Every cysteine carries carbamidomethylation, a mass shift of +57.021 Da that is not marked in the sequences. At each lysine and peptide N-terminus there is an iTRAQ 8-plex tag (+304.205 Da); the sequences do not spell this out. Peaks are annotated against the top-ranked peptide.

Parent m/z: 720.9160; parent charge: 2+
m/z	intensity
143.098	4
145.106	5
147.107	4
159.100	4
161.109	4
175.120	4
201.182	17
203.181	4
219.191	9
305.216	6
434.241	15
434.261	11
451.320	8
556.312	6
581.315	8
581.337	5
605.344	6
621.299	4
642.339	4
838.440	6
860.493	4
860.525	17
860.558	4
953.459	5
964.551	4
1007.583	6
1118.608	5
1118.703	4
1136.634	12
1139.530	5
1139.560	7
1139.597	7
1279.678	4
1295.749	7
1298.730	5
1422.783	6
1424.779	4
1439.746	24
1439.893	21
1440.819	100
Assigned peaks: 451.320 [y(1) +K] | 860.525 [y(5)] | 1007.583 [y(6) +F] | 434.261 [b(1) +E] | 581.315 [b(2) +F] | 305.216 [tag ion]
Sequence: EFPPQSK
Reliability: 0.90
Formula: C52[13C]14H105N15[15N]2O18
Matched intensity: 14%
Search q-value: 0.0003
Observed mass: 1439.817 Da

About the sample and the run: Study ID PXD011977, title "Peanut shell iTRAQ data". The sample under study is from Arachis hypogaea. Sample details: run type: fraction series; material: shell; extract: high-pH reversed-phase peptide fraction; itraq channels: mixed treatment conditions. The digesting enzyme was trypsin. Spectra were acquired on TripleTOF 5600.